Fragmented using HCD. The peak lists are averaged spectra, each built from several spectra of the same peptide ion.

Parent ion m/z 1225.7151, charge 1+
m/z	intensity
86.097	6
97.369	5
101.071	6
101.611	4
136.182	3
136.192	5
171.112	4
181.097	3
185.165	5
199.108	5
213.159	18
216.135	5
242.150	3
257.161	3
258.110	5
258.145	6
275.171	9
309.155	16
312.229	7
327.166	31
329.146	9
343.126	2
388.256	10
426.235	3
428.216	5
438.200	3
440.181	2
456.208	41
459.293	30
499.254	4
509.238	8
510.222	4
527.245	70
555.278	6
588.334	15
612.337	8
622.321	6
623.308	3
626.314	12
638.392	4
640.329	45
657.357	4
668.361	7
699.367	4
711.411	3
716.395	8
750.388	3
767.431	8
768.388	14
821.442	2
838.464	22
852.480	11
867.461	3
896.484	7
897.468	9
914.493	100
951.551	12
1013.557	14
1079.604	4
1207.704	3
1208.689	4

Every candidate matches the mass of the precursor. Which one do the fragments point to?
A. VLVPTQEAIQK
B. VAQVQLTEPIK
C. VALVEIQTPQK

Choice A, VLVPTQEAIQK. Counting the matched b and y ions gives 14 for A, 2 for B and 4 for C.

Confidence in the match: confident, 99%
Peak labels:
86.097,imm L/I
101.071,imm Q
171.112,internal-PT-CO
181.097,internal-PT-H2O
185.165,a2
199.108,internal-PT
213.159,b2
242.150,internal-IQ
257.161,y2-H2O
258.110,internal-QE
275.171,y2
309.155,internal-PTQ-H2O
312.229,b3
327.166,internal-PTQ
329.146,internal-QEA
388.256,y3
426.235,internal-VPTQ
456.208,internal-PTQE
459.293,y4
527.245,internal-PTQEA
588.334,y5
638.392,b6
640.329,internal-PTQEAI
699.367,y6-NH3
716.395,y6
767.431,b7
821.442,b8-NH3
838.464,b8
896.484,y8-H2O
897.468,y8-NH3
914.493,y8
951.551,b9
1013.557,y9
1079.604,b10
1207.704,precursor-H2O
1208.689,precursor-NH3